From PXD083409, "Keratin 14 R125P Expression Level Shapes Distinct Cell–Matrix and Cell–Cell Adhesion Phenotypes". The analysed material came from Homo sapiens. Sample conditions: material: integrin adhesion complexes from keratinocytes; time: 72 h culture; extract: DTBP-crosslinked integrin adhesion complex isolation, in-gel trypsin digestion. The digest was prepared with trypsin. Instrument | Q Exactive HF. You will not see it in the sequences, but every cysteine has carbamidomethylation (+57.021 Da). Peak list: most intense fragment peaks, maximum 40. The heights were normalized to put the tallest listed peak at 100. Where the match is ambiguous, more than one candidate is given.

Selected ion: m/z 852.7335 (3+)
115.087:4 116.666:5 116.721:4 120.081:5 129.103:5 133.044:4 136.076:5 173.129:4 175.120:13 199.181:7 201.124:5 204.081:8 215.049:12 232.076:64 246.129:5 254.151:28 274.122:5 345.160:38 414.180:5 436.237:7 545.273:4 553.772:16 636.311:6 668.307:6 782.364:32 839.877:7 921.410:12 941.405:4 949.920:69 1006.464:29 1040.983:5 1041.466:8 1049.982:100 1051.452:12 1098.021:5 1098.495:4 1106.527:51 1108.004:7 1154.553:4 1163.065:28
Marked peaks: 120.081 -> imm. F | 133.044 -> imm. C(cam) | 136.076 -> imm. Y | 173.129 -> int. IS-CO | 175.120 -> y1 | 201.124 -> int. IS | 204.081 -> a2 | 232.076 -> b2 | 246.129 -> int. CL-CO | 274.122 -> int. CL | 345.160 -> b3 | 436.237 -> y3 | 545.273 -> b5 | 553.772 -> y9++ | 636.311 -> y5 | 668.307 -> y11++ | 782.364 -> y13++ | 839.877 -> y14++ | 921.410 -> y15++ | 941.405 -> y16-NH3++ | 949.920 -> y16++ | 1006.464 -> y17++ | 1041.466 -> y18-NH3++ | 1049.982 -> y18++ | 1154.553 -> y20-NH3++ | 1163.065 -> y20++
Rank 1: ACLISLGYDVENDRQGEAEFNR 0.99
Modifications: only the fixed ones
Mass error: +3.0 ppm
Matched intensity: 76%
Protein match: Alpha-actinin-4 (ACTN4, O43707)
Protein positions: 792-813
Measured neutral mass: 2555.179 Da
Order not fixed by the main ion series: A1-C2, V10-E11, N12-D13, R14-E17, A18-E19, F20-N21